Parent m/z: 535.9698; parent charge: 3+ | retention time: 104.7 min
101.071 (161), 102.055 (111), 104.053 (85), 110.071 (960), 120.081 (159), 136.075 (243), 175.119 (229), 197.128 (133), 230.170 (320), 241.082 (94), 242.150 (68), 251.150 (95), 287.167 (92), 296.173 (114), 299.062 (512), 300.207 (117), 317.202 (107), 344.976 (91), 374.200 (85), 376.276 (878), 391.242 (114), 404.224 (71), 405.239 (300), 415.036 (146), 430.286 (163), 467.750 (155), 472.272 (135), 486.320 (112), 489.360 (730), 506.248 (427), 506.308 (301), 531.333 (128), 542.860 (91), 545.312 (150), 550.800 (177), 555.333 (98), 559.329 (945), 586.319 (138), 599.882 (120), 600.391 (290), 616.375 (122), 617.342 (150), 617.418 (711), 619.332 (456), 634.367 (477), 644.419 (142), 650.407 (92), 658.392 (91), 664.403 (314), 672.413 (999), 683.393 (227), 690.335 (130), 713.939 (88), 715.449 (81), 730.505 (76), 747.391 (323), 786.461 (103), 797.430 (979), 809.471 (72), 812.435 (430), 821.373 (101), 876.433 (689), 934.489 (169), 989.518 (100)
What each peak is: {"Q immonium": 101.071, "E immonium": 102.055, "H immonium": 110.071, "F immonium": 120.081, "Y immonium": 136.075, "y1": 175.119, "cleaved tag": 230.170, "LH internal": 251.150, "b1": 317.202, "b5++": 405.239, "b2": 430.286, "y7++": 467.750, "y4": 506.308, "a3": 531.333, "b7++": 550.800, "b3": 559.329, "b8++": 586.319, "y5-NH3": 617.342, "y5": 634.367, "a4": 644.419, "b4": 672.413, "y6": 797.430, "b5": 809.471, "y7": 934.489}
Sequence: [+229.1629]-SLELHYQAFLR, probability 99%
Molecular formula: C72[13C]4H117N18[15N]O19
Calculated mass: 1604.8878 Da
Precursor mass error: -0.1 ppm
Matched intensity: 46%
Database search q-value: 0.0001
Neutral mass: 1604.888 Da
Order not shown by the fragments: F9-L10

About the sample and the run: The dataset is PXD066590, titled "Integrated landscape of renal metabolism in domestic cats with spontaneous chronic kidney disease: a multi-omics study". Taxonomy: Felis catus. The enzyme used for digestion was trypsin. These spectra were measured on Orbitrap Fusion Lumos.